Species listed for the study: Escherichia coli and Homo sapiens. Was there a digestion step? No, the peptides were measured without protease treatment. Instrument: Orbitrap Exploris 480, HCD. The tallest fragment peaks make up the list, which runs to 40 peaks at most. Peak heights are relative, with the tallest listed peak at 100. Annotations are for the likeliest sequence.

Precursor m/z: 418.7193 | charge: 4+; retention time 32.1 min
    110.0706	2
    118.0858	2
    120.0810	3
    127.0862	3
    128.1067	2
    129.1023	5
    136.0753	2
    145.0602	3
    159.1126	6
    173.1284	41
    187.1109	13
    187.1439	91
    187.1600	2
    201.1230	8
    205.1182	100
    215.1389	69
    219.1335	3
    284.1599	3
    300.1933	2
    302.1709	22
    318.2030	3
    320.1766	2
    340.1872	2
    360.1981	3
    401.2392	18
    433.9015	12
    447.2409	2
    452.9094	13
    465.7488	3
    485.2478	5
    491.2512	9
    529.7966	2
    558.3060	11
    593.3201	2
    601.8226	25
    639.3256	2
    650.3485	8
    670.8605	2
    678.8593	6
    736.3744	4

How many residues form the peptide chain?
It contains 16 residues.

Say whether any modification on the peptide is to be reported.
Negative.

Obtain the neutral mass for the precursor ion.
Subtract 1.00728 from the m/z and multiply the result by 4: 1670.848 Da.

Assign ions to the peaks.
360.1981 → y4
465.7488 → y8^2
529.7966 → y9^2 +K
558.3060 → y10^2 +G
601.8226 → y11^2 +S
650.3485 → y12^2 +P
433.9015 → y12^3
678.8593 → y13^2 +G
452.9094 → y13^3
736.3744 → y14^2 +D
491.2512 → y14^3
201.1230 → b2 +TV
173.1284 → a2

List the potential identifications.
TVDGPSGKLWRDGRGA
Match probability: 0.99
Also possible: none

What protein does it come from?
Glyceraldehyde-3-phosphate dehydrogenase (GAPDH, P04406, Homo sapiens), residues 187 to 202.

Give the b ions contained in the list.
b2.